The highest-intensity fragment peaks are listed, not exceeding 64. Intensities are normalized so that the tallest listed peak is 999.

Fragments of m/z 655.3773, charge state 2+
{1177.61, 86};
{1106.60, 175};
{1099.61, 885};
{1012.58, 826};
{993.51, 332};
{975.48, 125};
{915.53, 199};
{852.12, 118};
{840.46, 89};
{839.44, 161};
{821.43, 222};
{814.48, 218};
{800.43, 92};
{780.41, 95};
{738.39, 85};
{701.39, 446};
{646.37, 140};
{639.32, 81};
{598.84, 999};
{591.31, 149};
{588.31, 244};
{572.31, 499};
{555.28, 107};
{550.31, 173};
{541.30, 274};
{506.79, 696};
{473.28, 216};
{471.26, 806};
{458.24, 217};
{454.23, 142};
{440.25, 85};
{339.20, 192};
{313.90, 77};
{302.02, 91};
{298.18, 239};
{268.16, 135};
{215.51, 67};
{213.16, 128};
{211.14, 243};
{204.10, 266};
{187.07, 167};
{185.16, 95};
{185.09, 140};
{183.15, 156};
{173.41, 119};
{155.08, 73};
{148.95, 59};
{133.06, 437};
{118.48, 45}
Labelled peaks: 473.28 [y4], 588.31 [y5 +D], 701.39 [y6 +L], 814.48 [y7 +L], 915.53 [y8 +T], 1012.58 [y9 +P], 506.79 [y9 2+], 1099.61 [y10 +S], 550.31 [y10 2+], 598.84 [y11 2+ +P], 211.14 [b2 +LP], 298.18 [b3 +S], 541.30 [y10-H2O 2+], 183.15 [a2], 646.37 [precursor-H2O 2+], 185.09 [internal PS], 187.07 [internal DA]
Ranked matches: {"LPSPTLLDALNR": 0.99}
Modifications: none
Elemental formula: C58H100N16O18
Share of listed intensity explained: 53%
Bonds covered: 8 of 11
Organism: Ferrimicrobium acidiphilum
Measured neutral mass: 1308.740 Da
Further peaks fit a co-eluting peptide: VLSQYFTPGLAN, charge 2, m/z 655.34; its peaks: 133.06 [y1], 204.10 [y2], 213.16 [b2], 471.26 [y5], 572.31 [y6], 591.31 [b5], 738.39 [b6], 993.51 [b9]

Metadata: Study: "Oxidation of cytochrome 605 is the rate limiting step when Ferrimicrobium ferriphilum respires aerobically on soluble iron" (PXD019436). The sample under study is from Ferrimicrobium acidiphilum DSM 19497. Sample details: strain: DSM 19497; material: cells. Peptides were generated by digestion with trypsin. Setup: Orbitrap Fusion, HCD.